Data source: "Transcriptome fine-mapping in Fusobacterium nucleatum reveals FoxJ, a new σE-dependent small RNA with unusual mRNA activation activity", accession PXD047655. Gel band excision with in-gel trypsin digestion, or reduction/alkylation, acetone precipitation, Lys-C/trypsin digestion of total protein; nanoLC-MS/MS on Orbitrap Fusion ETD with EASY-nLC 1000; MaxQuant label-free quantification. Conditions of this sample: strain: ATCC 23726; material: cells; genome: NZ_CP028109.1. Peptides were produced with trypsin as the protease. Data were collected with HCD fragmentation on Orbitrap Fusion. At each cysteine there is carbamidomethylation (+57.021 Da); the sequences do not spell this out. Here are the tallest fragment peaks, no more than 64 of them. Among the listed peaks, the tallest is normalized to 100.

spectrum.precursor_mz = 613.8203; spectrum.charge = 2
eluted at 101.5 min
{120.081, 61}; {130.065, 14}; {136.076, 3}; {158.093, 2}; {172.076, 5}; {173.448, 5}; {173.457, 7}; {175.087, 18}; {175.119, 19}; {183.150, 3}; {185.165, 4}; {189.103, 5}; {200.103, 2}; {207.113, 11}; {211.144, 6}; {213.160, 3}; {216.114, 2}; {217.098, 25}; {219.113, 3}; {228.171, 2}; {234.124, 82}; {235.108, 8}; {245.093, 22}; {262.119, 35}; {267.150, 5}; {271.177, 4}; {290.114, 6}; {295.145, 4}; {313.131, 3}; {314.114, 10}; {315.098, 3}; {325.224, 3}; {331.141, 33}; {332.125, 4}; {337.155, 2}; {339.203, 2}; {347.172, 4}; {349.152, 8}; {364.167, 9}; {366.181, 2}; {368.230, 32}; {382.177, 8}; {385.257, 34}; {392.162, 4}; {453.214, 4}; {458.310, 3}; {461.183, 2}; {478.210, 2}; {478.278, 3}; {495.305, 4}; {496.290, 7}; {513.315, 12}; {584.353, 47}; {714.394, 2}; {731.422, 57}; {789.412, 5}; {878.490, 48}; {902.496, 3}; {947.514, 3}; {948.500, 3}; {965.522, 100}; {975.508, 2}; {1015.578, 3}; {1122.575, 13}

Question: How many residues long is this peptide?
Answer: Number of residues: 10.

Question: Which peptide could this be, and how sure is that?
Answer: NFSFFAQPLR (99%)

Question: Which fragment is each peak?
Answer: 120.081 -> imm F, 158.093 -> y1-NH3, 175.119 -> y1, 183.150 -> int PL-CO, 200.103 -> int AQ, 207.113 -> int FS-CO, 211.144 -> int PL, 217.098 -> int FS-H2O, 219.113 -> int FA, 234.124 -> a2, 235.108 -> int FS, 245.093 -> b2-NH3, 262.119 -> b2, 267.150 -> int FF-CO, 271.177 -> y2-NH3, 295.145 -> int FF, 331.141 -> b3-H2O, 332.125 -> b3-NH3, 339.203 -> int QPL, 347.172 -> int FAQ, 349.152 -> b3, 364.167 -> int FSF-H2O, 366.181 -> int FFA, 368.230 -> y3-NH3, 382.177 -> int FSF, 385.257 -> y3, 453.214 -> int SFFA, 478.210 -> b4-H2O, 495.305 -> y4-H2O, 496.290 -> y4-NH3, 513.315 -> y4, 584.353 -> y5, 714.394 -> y6-NH3, 731.422 -> y6, 878.490 -> y7, 947.514 -> y8-H2O, 948.500 -> y8-NH3, 965.522 -> y8